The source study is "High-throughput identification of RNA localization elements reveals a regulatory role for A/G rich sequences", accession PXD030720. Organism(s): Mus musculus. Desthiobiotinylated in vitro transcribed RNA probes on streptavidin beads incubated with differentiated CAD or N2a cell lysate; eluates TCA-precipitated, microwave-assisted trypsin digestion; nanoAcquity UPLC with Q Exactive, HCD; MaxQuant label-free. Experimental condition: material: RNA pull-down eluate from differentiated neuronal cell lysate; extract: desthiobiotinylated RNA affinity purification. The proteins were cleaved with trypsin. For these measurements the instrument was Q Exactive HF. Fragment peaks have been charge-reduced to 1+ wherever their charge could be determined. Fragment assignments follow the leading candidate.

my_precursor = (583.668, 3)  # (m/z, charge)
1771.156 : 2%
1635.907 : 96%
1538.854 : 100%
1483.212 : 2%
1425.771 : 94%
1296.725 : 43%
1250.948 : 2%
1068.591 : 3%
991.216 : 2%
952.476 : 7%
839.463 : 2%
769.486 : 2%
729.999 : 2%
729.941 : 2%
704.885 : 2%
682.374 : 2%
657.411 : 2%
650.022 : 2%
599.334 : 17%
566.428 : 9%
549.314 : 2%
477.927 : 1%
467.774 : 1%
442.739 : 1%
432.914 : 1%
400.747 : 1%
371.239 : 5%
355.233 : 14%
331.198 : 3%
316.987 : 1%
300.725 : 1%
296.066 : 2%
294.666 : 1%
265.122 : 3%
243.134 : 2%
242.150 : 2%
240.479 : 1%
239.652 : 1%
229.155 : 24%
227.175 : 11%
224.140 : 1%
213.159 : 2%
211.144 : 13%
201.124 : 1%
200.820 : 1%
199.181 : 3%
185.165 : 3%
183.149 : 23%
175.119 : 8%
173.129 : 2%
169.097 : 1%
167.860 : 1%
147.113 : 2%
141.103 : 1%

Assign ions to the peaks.
175.119 → y1 +R
371.239 → y3 +PV
839.463 → y7
599.334 → y10(2+) +TTR
1296.725 → y11 +V
1425.771 → y12 +E
1538.854 → y13 +L
1635.907 → y14 +P
211.144 → b2 +LP
183.149 → a2
173.129 → int. VT-CO
201.124 → int. VT
243.134 → int. LE

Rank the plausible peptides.
LPLEVTTRPIEEPVR (99%)

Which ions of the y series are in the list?
y1, y3, y7, y10, y11, y12, y13 and y14.

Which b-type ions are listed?
b2.